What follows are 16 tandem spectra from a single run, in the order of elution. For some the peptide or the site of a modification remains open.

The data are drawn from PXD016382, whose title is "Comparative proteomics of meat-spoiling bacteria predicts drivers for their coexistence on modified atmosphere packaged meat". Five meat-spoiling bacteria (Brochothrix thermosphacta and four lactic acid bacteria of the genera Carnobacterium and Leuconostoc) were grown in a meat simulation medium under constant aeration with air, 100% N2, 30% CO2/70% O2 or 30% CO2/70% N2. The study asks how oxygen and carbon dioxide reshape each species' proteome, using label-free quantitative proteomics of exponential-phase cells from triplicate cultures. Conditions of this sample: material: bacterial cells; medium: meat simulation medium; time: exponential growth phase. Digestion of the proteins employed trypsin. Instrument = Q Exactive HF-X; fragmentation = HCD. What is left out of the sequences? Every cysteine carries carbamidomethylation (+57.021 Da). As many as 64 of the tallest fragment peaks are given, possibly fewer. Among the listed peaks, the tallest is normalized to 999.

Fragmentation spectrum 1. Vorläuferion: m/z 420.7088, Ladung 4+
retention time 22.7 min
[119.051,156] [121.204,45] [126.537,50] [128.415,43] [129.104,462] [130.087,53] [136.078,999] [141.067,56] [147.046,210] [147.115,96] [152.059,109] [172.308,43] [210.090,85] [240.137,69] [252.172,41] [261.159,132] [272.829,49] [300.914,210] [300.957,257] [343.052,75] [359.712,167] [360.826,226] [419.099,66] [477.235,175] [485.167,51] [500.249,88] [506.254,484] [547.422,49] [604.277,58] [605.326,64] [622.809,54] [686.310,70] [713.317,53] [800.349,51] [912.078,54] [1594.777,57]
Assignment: not identified

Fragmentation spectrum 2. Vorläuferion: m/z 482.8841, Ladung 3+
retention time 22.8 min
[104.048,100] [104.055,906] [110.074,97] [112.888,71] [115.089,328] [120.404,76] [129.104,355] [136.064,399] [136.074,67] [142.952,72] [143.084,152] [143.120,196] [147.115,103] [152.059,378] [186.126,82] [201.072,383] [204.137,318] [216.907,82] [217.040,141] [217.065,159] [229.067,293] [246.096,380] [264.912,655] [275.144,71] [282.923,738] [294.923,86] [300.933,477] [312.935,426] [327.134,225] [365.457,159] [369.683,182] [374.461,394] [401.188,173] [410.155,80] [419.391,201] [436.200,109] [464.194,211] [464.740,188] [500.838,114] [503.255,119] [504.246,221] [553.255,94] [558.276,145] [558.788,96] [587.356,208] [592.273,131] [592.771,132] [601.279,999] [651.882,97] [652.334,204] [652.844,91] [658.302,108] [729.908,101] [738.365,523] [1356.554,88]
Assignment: unassigned

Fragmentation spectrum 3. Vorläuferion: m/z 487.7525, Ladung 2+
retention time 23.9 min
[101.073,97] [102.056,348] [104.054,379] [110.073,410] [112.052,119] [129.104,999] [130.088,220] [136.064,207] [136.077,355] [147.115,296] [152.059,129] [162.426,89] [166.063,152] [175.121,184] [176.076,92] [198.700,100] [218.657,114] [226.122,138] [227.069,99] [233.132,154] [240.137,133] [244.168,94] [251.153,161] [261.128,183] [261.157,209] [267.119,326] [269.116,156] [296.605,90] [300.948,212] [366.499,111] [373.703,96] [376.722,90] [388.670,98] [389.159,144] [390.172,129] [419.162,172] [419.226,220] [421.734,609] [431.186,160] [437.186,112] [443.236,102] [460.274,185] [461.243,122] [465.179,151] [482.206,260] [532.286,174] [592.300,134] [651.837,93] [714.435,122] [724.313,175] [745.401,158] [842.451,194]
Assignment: no confident match

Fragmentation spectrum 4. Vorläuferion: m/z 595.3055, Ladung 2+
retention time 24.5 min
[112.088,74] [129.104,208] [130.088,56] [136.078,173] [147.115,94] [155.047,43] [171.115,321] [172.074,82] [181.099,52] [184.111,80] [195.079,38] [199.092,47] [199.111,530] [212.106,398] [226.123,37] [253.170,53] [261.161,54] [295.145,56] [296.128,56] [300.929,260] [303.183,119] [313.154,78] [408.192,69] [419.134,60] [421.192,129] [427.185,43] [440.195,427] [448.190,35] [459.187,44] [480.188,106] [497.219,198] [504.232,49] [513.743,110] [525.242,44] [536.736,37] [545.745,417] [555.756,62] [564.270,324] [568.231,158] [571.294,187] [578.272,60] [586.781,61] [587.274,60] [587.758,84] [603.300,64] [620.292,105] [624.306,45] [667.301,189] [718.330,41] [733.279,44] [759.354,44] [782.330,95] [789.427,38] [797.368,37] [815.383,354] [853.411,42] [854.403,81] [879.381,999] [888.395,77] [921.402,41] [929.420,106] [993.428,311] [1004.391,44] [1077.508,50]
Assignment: VAFGPDEEIGR - 55%
Annotated peaks: y10^2 at 545.75 | y7 at 815.38 | b2 at 171.12 | y8-18 at 854.40 | y7^2 at 408.19 | y5 at 603.30 | precursor-17^2 at 586.78 | b6 at 587.27 | y6 at 718.33 | y7-18 at 797.37

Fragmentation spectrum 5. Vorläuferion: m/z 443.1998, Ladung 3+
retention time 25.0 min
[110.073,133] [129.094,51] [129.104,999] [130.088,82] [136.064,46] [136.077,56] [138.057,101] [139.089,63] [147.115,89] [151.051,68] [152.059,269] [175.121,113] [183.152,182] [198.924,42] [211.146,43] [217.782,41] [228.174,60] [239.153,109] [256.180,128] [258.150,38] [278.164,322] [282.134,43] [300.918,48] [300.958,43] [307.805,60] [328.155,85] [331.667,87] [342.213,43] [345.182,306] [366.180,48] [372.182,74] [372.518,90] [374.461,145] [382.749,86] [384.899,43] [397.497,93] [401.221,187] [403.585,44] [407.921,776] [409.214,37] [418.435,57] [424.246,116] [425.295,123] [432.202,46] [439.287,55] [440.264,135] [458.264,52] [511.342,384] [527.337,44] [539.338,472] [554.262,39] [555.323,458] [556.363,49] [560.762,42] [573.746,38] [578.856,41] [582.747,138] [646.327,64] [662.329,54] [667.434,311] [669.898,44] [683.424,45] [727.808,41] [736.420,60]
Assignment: unknown

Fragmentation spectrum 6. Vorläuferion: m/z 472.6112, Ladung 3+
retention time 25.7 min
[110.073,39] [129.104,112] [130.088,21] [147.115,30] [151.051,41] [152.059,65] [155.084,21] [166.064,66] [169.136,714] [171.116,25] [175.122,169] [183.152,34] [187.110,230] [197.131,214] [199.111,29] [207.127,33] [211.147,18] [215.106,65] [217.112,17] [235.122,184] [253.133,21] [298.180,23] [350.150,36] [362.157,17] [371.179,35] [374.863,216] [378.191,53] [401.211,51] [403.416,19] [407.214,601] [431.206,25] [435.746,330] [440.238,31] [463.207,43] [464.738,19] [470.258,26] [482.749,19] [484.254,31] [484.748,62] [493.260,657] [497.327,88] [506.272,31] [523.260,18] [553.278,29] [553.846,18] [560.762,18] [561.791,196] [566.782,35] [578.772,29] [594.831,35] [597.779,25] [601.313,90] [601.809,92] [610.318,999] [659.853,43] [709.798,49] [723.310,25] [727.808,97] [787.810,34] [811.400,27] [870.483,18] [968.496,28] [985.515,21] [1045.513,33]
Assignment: unassigned

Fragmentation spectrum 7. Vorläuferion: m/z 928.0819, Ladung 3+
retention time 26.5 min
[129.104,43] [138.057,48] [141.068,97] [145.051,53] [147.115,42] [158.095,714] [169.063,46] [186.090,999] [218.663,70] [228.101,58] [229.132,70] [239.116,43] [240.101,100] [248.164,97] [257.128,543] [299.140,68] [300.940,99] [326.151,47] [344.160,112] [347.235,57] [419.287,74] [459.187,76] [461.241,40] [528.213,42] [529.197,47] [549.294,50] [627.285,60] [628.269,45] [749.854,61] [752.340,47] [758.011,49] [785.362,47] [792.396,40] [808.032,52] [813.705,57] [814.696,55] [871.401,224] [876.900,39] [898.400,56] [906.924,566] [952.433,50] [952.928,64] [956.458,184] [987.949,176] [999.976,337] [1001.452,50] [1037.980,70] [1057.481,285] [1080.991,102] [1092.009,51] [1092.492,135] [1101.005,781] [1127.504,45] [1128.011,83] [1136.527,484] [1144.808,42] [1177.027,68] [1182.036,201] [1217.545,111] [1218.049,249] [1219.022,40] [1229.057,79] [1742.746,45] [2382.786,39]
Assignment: unknown

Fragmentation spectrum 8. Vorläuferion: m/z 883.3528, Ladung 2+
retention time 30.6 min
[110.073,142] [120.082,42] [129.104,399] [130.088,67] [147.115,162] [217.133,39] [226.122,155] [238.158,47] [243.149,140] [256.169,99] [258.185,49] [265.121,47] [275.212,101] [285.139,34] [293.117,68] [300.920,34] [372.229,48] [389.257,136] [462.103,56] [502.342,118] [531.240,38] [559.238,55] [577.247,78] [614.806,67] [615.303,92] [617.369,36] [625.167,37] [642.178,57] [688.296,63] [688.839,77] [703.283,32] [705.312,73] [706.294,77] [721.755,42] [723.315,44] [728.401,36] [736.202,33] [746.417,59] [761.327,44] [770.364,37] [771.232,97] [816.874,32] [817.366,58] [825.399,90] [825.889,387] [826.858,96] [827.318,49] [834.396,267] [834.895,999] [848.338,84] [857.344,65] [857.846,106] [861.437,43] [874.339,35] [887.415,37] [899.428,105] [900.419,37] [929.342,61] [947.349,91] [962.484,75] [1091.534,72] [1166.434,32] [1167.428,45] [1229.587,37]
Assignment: unassigned

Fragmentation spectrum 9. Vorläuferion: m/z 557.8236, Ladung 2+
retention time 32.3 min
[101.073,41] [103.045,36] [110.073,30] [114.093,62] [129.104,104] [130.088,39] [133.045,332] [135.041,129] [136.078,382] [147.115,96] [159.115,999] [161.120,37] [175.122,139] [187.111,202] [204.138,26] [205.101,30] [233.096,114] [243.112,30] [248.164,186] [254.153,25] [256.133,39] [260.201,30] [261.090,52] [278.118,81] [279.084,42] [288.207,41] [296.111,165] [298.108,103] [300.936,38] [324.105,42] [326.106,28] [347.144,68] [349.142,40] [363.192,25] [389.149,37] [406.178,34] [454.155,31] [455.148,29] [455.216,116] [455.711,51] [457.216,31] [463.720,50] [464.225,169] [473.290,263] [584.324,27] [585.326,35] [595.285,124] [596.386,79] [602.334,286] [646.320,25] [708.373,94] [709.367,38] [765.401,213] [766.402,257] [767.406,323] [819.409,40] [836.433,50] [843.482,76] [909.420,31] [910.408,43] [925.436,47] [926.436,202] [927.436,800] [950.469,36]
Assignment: GTINQNQVLK - 25%
Annotated peaks: y1 at 147.12 | y7 at 843.48 | y1-17 at 130.09 | y2 at 260.20 | b3-18 at 254.15

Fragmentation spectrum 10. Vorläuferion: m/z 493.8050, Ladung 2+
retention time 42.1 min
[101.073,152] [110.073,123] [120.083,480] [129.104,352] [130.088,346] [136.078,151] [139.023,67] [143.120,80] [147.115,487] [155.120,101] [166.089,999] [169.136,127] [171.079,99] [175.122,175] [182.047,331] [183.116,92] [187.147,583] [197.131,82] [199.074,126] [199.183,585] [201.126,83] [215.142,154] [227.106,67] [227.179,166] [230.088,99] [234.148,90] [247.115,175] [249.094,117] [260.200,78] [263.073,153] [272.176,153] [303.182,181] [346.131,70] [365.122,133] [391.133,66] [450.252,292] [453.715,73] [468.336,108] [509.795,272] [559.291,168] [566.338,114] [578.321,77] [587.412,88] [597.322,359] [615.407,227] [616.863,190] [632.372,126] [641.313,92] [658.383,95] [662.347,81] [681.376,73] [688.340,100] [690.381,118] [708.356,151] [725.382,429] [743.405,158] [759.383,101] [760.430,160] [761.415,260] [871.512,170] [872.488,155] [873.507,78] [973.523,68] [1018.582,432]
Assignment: ILQEVGLSK - 85%
Modified residues: none
Precursor mass error: +14.8 ppm
Stretches of unproven order: E4-L7
Annotated peaks: a2 at 199.18 | y1 at 147.12 | y1-18 at 129.10 | y1-17 at 130.09 | b2 at 227.18 | y7 at 760.43 | y7-17 at 743.41 | imm(Q) at 101.07 | y6 at 632.37 | y2 at 234.15
Probable second peptide in the scan: DM(ox)QFFGAR, charge 2, m/z 494.23; its peaks: y1 at 175.12 | b2 at 263.07 | y3 at 303.18 | b3 at 391.13 | y4 at 450.25 | y5 at 597.32 | y6 at 725.38

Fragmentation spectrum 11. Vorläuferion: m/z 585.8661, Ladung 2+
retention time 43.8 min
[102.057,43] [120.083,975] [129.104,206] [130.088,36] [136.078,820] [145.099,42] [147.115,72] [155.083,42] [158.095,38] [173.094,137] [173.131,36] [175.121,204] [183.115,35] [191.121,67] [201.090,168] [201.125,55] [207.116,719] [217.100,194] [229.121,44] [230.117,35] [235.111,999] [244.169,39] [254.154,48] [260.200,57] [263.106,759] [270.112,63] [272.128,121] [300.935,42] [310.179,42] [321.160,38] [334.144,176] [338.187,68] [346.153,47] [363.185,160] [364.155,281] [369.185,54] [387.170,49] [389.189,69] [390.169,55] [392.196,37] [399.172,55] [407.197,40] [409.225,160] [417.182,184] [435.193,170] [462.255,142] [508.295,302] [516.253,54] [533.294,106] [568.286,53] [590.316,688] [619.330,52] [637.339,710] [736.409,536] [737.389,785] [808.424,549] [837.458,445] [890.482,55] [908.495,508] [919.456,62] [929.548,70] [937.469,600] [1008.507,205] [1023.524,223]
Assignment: unidentified

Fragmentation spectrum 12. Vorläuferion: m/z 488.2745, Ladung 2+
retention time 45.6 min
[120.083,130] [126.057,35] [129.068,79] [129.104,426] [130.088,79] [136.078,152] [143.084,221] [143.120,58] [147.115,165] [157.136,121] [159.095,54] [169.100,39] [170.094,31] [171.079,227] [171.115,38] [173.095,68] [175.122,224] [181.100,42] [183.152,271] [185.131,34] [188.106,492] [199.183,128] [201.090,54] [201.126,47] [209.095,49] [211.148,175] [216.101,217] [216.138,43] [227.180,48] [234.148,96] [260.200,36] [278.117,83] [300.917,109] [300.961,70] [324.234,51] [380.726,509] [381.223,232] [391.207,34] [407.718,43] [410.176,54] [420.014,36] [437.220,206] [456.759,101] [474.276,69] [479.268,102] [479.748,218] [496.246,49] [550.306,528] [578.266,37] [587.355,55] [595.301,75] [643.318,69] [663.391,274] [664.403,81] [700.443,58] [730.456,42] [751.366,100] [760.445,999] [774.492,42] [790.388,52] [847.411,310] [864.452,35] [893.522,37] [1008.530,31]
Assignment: NTPLLFDR - 85%
Modified residues: none
Precursor mass error: +16.3 ppm
Stretches of unproven order: N1-T2, F6-D7
Annotated peaks: y6 at 760.45 | y4 at 550.31 | y6^2 at 380.73 | a2 at 188.11 | y5 at 663.39 | int. PL-28 at 183.15 | y1 at 175.12 | b2 at 216.10 | y3 at 437.22 | int. PL at 211.15 | imm(F) at 120.08 | int. LL-28 at 199.18 | precursor-18^2 at 479.27 | int. PLL at 324.23 | int. LL at 227.18
Probable second peptide in the scan: KGFFDFSK, charge 2, m/z 488.26; its peaks: y1 at 147.12 | y2 at 234.15 | y4 at 496.25 | y5 at 643.32 | y6 at 790.39 | y7 at 847.41

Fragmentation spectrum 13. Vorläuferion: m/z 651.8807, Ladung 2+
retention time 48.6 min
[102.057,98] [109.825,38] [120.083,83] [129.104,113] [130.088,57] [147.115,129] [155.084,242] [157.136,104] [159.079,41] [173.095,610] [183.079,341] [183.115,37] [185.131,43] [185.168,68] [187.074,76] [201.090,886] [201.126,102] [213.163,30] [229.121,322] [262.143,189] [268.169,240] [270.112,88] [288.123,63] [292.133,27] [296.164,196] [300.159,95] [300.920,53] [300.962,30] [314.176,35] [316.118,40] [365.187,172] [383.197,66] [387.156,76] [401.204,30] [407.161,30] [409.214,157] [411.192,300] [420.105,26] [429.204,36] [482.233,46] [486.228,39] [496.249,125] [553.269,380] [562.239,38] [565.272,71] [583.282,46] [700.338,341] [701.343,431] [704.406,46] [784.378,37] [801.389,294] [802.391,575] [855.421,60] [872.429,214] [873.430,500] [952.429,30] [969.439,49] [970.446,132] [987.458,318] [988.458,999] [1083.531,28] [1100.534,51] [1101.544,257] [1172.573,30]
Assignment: no peptide assigned

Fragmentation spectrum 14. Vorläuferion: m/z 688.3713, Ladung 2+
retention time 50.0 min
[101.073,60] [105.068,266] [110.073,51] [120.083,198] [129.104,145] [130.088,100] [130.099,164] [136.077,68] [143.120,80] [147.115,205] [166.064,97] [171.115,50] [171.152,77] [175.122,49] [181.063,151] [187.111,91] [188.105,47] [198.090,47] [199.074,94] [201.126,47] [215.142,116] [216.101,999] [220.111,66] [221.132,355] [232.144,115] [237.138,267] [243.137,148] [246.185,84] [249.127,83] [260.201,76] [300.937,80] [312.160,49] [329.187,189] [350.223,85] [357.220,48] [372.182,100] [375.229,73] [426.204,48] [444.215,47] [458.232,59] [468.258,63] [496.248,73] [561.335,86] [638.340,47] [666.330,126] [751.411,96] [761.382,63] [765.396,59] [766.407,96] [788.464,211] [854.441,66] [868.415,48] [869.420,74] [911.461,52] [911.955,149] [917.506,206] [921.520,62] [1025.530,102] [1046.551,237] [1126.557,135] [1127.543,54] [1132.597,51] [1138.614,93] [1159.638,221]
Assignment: no confident match

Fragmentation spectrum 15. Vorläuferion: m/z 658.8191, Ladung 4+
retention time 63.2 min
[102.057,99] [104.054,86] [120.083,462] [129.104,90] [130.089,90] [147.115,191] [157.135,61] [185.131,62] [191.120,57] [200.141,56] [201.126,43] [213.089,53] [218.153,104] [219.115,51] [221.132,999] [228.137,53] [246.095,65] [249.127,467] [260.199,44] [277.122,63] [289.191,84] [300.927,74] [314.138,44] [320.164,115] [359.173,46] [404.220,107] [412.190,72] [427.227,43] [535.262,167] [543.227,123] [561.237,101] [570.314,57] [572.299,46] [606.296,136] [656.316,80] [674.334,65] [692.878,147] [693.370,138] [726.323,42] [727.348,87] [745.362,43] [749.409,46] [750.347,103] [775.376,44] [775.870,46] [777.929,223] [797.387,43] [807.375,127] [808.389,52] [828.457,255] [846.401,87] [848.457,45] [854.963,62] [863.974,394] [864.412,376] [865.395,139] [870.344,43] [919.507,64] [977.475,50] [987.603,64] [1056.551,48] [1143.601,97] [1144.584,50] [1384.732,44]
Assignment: unidentified

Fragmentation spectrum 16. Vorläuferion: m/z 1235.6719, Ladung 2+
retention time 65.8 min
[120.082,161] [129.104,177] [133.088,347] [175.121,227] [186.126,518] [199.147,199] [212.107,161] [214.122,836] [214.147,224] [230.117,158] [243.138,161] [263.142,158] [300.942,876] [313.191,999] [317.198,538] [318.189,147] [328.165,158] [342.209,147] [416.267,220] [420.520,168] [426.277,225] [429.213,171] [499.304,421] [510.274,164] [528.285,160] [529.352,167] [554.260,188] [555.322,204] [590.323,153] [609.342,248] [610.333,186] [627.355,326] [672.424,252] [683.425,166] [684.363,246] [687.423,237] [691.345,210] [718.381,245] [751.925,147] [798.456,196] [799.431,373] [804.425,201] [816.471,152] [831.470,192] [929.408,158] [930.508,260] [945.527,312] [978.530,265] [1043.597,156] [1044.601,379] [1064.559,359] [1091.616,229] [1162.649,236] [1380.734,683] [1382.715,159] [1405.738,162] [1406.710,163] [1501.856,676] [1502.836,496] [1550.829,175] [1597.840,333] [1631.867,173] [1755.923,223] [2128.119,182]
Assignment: no confident match